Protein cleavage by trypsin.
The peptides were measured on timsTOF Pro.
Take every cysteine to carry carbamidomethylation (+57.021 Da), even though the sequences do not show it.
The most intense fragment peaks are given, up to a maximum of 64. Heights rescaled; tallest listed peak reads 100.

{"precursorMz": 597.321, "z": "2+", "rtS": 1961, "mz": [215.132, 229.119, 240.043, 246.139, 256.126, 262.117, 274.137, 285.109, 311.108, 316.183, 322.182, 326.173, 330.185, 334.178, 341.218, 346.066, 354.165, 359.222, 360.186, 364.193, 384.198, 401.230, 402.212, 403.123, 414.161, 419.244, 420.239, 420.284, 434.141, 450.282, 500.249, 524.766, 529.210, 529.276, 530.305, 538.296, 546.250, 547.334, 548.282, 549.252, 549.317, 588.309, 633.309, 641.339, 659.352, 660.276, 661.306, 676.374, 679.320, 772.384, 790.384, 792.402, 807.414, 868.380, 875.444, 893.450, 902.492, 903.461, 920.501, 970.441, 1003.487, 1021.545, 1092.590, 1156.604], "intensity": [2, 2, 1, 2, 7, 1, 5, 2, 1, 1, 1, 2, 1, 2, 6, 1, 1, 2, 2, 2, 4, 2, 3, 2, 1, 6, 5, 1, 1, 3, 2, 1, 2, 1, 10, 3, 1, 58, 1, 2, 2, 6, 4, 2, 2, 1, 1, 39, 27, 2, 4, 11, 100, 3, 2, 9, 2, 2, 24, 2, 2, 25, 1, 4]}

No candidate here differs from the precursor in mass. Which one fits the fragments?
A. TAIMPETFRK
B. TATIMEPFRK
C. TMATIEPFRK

The answer is B. How many b and y ions does each candidate match? 3 for A, 8 for B and 4 for C.

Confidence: 99%
Labelled peaks:
  256.126 b3-H2O
  274.137 b3
  401.230 internal PFR
  450.282 y3
  500.249 b5-H2O
  530.305 y4-NH3
  547.334 y4
  588.309 parent-H2O²⁺
  659.352 y5-NH3
  676.374 y5
  790.384 y6-NH3
  807.414 y6
  902.492 y7-H2O
  903.461 y7-NH3
  920.501 y7
  1021.545 y8
  1092.590 y9